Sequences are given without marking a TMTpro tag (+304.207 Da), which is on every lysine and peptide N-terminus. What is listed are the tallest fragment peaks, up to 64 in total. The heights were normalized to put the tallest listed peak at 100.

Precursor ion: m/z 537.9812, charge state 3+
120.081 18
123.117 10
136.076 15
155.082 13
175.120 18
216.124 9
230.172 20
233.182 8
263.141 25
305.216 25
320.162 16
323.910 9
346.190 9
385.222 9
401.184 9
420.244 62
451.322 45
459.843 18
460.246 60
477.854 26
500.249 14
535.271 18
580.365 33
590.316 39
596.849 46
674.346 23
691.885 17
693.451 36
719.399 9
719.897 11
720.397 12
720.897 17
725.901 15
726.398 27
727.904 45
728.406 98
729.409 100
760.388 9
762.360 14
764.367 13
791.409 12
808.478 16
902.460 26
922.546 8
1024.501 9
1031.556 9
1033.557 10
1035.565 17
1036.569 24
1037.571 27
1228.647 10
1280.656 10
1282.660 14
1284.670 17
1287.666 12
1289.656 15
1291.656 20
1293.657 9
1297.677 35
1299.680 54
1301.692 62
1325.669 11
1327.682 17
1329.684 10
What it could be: {"DDRLDIEK": 0.99}
Mods: only the fixed ones
Chemical formula: C57[13C]14H120N14[15N]4O23
Calculated mass: 1610.9125 Da
Error: +5.8 ppm
Protein match: TBC1 domain family member 7 (Tbc1d7, Q9D0K0)
Species: Mus musculus
Neutral mass: 1610.922 Da
Residues the ladder does not order: none
Peak identities:
| m/z | ion |
|---|---|
| 420.244 | b1 |
| 460.246 | b5++ |
| 596.849 | y7++ |
| 451.322 | y1 |
| 693.451 | y3 |
| 580.365 | y2 |
| 902.460 | b5-NH3 |
| 305.216 | tag ion |
| 674.346 | b3-NH3 |
| 535.271 | b2 |
| 808.478 | y4 |
| 500.249 | internal DRLD |
| 385.222 | internal DRL |
| 346.190 | b3++ |

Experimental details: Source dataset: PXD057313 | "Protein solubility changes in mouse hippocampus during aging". Taxon: Mus musculus. Hippocampal tissue fractions run on short gels, in-gel trypsin digestion, TMT18-plex labelling, pooled, basic pH RP fractionation, nano C18 90 min gradient LC-MS/MS on Orbitrap Exploris 480, data-dependent HCD. Recorded for this sample: run type: fraction series; material: hippocampus; fraction: 27. Peptides were generated by digestion with trypsin. Mass spectrometer: Orbitrap Exploris 480. Fragmentation method: HCD.